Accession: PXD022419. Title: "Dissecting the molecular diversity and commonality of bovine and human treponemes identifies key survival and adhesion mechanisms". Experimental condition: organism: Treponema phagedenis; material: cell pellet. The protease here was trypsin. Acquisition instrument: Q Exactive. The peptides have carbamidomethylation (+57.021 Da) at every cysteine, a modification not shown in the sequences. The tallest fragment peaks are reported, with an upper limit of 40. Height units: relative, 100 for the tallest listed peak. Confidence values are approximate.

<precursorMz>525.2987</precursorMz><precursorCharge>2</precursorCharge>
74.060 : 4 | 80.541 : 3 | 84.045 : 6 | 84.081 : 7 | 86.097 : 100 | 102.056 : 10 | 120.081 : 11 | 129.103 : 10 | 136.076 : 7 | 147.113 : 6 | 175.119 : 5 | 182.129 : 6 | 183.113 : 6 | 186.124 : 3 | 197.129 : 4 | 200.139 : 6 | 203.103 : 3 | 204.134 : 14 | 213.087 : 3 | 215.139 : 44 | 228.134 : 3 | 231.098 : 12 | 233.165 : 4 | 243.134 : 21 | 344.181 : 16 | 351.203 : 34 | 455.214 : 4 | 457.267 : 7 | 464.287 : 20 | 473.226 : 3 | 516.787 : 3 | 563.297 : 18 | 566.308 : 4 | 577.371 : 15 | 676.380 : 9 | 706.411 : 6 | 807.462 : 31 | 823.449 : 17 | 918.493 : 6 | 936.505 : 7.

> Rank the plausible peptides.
{"LETEILFGK": 0.99}

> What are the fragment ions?
| m/z | ion |
|---|---|
| 74.060 | imm. T |
| 84.045 | imm. E-H2O |
| 84.081 | imm. K-NH3 |
| 86.097 | imm. L/I |
| 102.056 | imm. E |
| 120.081 | imm. F |
| 129.103 | y1-H2O |
| 147.113 | y1 |
| 186.124 | y2-H2O |
| 203.103 | internal ET-CO |
| 204.134 | y2 |
| 213.087 | internal ET-H2O |
| 215.139 | a2 |
| 231.098 | internal ET |
| 243.134 | b2 |
| 344.181 | b3 |
| 351.203 | y3 |
| 455.214 | b4-H2O |
| 457.267 | internal TEIL |
| 464.287 | y4 |
| 473.226 | b4 |
| 516.787 | parent-NH3++ |
| 577.371 | y5 |
| 706.411 | y6 |
| 807.462 | y7 |
| 918.493 | y8-H2O |
| 936.505 | y8 |